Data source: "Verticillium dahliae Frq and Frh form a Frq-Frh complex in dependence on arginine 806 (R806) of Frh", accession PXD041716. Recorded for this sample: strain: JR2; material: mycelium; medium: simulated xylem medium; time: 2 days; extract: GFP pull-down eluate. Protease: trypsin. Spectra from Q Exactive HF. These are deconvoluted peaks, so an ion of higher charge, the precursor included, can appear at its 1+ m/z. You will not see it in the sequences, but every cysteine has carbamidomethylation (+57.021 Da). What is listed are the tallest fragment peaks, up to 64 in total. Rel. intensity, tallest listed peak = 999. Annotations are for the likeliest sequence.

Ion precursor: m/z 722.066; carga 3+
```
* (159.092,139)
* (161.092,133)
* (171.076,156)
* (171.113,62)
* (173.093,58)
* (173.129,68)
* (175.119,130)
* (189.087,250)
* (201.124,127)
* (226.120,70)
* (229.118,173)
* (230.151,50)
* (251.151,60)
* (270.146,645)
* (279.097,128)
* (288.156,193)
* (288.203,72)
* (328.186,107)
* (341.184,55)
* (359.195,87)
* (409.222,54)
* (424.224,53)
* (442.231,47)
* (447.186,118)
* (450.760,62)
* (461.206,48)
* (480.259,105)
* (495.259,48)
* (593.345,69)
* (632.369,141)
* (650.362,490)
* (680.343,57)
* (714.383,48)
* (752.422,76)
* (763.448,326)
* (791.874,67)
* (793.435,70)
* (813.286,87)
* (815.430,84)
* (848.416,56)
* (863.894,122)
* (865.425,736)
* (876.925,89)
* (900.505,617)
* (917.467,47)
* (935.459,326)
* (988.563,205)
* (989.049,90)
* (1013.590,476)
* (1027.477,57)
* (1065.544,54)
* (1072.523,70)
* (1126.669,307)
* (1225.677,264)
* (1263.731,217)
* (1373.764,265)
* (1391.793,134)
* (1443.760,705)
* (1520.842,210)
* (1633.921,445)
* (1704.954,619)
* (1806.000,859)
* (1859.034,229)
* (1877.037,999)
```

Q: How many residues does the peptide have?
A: Length: 20 residues.

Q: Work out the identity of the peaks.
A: {"y1 +R": 175.119, "y3 +AY": 409.222, "y4 +A": 480.259, "y5 +L": 593.345, "y6 +G": 650.362, "y7 +L": 763.448, "y8 +H": 900.505, "y8^2": 450.760, "y9 +I": 1013.590, "y10 +L": 1126.669, "y11 +H": 1263.731, "y11^2": 632.369, "y12 +Q": 1391.793, "y13 +E": 1520.842, "y14 +L": 1633.921, "y15 +A": 1704.954, "y16 +T": 1806.000, "y17 +A": 1877.037, "y18^2 +V": 988.563, "b2 +ST": 189.087, "b3 +V": 288.156, "b4 +A": 359.195, "y17-H2O": 1859.034, "b2-H2O": 171.076, "b3-H2O": 270.146, "b4-H2O": 341.184, "b5-H2O": 442.231, "a2": 161.092, "int. VA": 171.113, "int. AT": 173.093, "int. TV-CO": 173.129, "int. TV": 201.124, "int. HL": 251.151}

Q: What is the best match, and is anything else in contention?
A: STVATALEQHLIHLGLAAYR (confidence 99%)